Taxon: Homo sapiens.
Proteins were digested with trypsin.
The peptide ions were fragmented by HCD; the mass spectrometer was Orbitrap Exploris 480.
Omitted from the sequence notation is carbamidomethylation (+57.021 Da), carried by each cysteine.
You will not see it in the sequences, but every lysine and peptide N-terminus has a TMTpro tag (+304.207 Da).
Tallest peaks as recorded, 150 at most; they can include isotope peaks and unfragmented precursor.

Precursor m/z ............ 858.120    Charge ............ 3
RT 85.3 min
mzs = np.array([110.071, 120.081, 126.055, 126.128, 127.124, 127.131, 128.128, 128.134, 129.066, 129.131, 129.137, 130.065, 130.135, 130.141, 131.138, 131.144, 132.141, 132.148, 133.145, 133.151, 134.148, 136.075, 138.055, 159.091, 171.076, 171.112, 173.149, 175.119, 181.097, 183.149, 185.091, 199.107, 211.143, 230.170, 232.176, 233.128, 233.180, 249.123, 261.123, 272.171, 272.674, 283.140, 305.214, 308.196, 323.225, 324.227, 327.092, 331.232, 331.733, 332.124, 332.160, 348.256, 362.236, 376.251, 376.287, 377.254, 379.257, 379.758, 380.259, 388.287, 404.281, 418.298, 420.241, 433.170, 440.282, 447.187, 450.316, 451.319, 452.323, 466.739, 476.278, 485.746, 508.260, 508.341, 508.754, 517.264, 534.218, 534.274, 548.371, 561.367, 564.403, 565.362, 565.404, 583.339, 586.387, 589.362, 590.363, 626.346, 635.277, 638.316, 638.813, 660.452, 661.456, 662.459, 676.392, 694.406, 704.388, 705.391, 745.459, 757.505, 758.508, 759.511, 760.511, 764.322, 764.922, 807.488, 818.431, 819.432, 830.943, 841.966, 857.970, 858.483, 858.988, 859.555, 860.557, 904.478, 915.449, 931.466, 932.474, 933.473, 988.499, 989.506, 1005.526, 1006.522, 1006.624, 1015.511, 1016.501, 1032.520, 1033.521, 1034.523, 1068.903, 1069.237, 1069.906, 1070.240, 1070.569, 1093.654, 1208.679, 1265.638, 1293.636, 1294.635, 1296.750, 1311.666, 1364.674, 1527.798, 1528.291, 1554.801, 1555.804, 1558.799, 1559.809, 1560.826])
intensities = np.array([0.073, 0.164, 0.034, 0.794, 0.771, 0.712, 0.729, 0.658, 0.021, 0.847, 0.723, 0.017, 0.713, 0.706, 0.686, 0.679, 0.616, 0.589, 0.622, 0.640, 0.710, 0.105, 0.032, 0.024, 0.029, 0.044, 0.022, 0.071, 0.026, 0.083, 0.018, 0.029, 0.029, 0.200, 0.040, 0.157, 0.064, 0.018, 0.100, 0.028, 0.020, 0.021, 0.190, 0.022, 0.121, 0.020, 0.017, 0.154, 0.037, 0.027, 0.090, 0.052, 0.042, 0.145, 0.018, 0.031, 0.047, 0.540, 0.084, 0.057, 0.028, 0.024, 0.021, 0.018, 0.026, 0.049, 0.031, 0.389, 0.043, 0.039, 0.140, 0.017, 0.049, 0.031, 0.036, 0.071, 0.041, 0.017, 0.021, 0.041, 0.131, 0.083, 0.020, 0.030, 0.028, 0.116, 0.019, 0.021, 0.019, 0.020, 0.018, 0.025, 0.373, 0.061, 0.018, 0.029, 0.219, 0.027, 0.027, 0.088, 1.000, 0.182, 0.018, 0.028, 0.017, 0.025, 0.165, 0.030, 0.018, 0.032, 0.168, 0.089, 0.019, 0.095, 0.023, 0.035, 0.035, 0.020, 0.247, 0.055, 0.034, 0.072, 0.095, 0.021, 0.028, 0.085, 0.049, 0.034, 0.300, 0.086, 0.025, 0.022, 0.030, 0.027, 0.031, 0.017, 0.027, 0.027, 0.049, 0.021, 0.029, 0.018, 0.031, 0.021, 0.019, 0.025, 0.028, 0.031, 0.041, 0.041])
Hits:
1) GNIDNNTPYAN(deam)SFTPPIK 99%
Monoisotopic mass: 2571.3466 Da
Bonds covered: 15 of 17
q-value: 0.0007
Protein's organism: Homo sapiens
Fragment ions: 451.32 is y1, 564.40 is y2, 661.46 is y3, 331.23 is y3++, 758.51 is y4, 379.76 is y4++, 1006.62 is y6, 1093.65 is y7, 1208.68 is y8, 362.24 is b1, 476.28 is b2, 589.36 is b3, 704.39 is b4, 818.43 is b5, 932.47 is b6, 1033.52 is b7, 1293.64 is b9, 1364.67 is b10, 915.45 is b6-NH3, 1015.51 is b7-H2O, 1016.50 is b7-NH3, 561.37 is a3, 676.39 is a4, 904.48 is a6, 1005.53 is a7, 1265.64 is a9, 171.11 is internal TP-CO, 181.10 is internal TP-H2O, 183.15 is internal PI-CO, 199.11 is internal TP, 211.14 is internal PI, 233.13 is internal PY-CO, 249.12 is internal FT, 261.12 is internal PY, 308.20 is internal PPI, 332.16 is internal PYA, 447.19 is internal PYAN(deam), 534.22 is internal PYAN(deam)S, 120.08 is F immonium, 136.08 is Y immonium, 305.21 is cleaved tag, 126.13 is reporter, 127.12 is reporter, 127.13 is reporter, 128.13 is reporter, 128.13 is reporter, 129.13 is reporter, 129.14 is reporter, 130.14 is reporter, 130.14 is reporter, 131.14 is reporter, 131.14 is reporter, 132.14 is reporter, 132.15 is reporter, 133.15 is reporter, 133.15 is reporter, 134.15 is reporter, 331.73 is y3++ iso1, 380.26 is y4++ iso1, 452.32 is y1 iso1, 565.40 is y2 iso1, 590.36 is b3 iso1, 662.46 is y3 iso1, 705.39 is b4 iso1, 759.51 is y4 iso1, 760.51 is y4 iso2, 819.43 is b5 iso1, 933.47 is b6 iso1, 1006.52 is a7 iso1, 1034.52 is b7 iso1, 1294.64 is b9 iso1